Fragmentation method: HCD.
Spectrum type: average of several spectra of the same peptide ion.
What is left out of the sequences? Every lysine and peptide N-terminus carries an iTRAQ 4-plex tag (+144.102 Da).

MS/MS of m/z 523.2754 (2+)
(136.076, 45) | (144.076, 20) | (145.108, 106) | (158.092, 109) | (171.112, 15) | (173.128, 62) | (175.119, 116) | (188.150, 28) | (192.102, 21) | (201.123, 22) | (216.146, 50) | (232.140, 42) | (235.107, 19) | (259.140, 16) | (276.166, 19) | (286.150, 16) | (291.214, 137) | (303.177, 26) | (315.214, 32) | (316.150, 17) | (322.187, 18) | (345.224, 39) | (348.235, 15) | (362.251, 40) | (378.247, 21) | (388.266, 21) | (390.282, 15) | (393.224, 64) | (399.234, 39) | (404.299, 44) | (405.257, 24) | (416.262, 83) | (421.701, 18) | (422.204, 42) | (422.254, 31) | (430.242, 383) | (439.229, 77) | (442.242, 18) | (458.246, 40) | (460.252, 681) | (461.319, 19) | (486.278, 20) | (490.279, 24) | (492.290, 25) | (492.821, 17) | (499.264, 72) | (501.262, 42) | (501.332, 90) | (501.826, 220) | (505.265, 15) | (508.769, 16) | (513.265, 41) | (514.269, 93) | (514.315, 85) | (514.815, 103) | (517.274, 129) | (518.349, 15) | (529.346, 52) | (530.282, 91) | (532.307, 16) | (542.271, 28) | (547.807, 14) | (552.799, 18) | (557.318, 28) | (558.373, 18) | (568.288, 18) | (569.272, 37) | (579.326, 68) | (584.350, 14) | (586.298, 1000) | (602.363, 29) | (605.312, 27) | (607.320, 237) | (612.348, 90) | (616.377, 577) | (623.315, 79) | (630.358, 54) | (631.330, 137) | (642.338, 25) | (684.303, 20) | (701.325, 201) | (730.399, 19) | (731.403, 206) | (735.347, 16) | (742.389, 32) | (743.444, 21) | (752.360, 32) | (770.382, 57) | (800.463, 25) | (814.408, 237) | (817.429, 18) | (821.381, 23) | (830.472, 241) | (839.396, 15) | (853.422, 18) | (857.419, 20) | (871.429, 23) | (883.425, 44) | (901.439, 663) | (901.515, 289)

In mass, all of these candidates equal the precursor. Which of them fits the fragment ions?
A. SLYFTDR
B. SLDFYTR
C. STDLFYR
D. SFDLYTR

B

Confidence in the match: confident
Peaks accounted for:
175.119 y1
276.166 y2
439.229 y3
586.298 y4
701.325 y5
814.408 y6
232.140 b1
345.224 b2
460.252 b3
607.320 b4
770.382 b5
871.429 b6
158.092 y1-17
259.140 y2-17
422.204 y3-17
568.288 y4-18
569.272 y4-17
684.303 y5-17
442.242 b3-18
853.422 b6-18
579.326 a4
742.389 a5
514.269 parent-18^2
136.076 immonium Y
145.108 intact tag